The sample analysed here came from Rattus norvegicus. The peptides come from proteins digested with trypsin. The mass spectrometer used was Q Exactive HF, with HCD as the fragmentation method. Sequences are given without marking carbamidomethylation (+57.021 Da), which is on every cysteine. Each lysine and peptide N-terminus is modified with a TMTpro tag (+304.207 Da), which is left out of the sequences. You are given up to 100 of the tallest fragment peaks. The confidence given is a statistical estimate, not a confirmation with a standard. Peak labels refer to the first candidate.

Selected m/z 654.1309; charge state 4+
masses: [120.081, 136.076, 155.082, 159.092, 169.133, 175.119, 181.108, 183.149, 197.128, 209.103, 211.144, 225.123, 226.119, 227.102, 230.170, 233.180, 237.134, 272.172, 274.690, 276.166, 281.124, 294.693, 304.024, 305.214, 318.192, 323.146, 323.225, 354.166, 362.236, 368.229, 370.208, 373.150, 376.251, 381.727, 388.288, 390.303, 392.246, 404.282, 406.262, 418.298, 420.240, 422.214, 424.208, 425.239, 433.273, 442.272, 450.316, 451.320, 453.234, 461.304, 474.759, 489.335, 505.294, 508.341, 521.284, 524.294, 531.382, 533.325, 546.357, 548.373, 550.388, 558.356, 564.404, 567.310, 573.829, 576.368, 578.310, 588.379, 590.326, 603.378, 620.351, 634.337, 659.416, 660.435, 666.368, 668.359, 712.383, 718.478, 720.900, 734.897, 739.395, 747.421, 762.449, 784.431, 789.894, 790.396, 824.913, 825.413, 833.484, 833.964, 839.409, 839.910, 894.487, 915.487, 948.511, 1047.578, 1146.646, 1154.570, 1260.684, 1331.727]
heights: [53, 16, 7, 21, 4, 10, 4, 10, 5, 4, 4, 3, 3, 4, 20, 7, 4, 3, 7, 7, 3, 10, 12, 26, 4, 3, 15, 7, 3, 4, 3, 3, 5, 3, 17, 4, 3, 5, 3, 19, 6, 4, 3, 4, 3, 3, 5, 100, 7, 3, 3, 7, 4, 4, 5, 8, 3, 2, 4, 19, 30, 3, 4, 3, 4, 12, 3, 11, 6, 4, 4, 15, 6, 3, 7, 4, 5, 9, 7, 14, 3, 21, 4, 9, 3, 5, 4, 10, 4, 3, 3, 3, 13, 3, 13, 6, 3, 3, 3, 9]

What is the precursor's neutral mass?
The m/z less the proton mass (1.00728), all multiplied by 4, is 2612.494 Da.

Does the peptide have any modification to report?
The answer is no.

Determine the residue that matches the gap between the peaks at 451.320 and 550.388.
Observed 99.068, residue mass 99.068, matched to valine (V).

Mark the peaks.
451.320 -> y1, 550.388 -> y2, 418.298 -> b1, 489.335 -> b2, 576.368 -> b3, 762.449 -> b4, 833.484 -> b5, 948.511 -> b6, 1047.578 -> b7, 1146.646 -> b8, 1260.684 -> b9, 1331.727 -> b10, 734.897 -> b11 2+, 784.431 -> b12 2+, 833.964 -> b13 2+, 558.356 -> b3-H2O, 390.303 -> a1, 548.373 -> a3, 323.146 -> NAH internal, 373.150 -> WAD internal, 422.214 -> VNAH internal, 159.092 -> immonium W, 305.214 -> tag ion

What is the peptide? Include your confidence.
IASWADVVNAHVVPGSGVVK
Chance of being right: 99%

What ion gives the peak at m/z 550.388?
The peak at m/z 550.388 comes from y2, that is, the last 2 residues (VK), charge 1+.

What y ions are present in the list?
y1 and y2.

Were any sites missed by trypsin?
The peptide contains none.

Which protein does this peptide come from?
Uridine 5'-monophosphate synthase (Umps, A0ABK0M2N2), residues 333 to 352.